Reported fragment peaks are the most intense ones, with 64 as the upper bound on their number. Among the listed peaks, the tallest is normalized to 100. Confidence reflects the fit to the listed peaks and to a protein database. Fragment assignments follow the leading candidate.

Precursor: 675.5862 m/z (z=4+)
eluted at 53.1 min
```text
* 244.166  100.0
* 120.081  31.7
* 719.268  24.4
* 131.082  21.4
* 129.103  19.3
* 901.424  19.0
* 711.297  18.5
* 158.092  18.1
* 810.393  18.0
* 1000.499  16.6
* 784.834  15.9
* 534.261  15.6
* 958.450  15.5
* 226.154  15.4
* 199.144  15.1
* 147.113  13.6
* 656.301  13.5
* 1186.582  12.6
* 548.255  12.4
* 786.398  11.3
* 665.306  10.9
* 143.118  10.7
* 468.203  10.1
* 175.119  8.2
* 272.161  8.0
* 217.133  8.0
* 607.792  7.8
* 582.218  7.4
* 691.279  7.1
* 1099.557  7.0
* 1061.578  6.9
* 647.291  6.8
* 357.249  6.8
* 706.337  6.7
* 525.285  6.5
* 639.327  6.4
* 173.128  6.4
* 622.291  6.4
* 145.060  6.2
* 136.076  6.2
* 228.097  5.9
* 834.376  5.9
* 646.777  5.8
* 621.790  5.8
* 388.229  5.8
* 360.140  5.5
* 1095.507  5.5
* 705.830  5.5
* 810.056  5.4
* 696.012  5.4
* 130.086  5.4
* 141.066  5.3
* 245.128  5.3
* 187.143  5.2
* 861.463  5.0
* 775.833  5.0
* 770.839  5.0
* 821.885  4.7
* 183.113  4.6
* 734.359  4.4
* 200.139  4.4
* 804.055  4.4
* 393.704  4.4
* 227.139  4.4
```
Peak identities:
244.166,a(2)
120.081,Imm-F
131.082,a(1)
901.424,y(7)
158.092,y(1)-NH3
1000.499,y(8)
534.261,b(13)^3+
199.144,int. VV
1186.582,y(10)
786.398,y(6)
175.119,y(1)
272.161,b(2)
607.792,y(20)^4+
1099.557,y(9)
357.249,a(3)
525.285,y(4)
639.327,y(5)
388.229,y(3)
810.056,y(20)^3+
393.704,y(6)^2+
Possible peptides:
1. (cam)-TILDDLRTEDHFSVVDFNHNVR (outside chance)
2. TILDDLRTEDH(cam)FSVVDFNHNVR (outside chance)
The peaks do not settle the modification site.
Precursor neutral mass: 2698.316 Da

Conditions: Proteins were subjected to digestion with trypsin. Instrument: Q Exactive HF (fragmentation by HCD).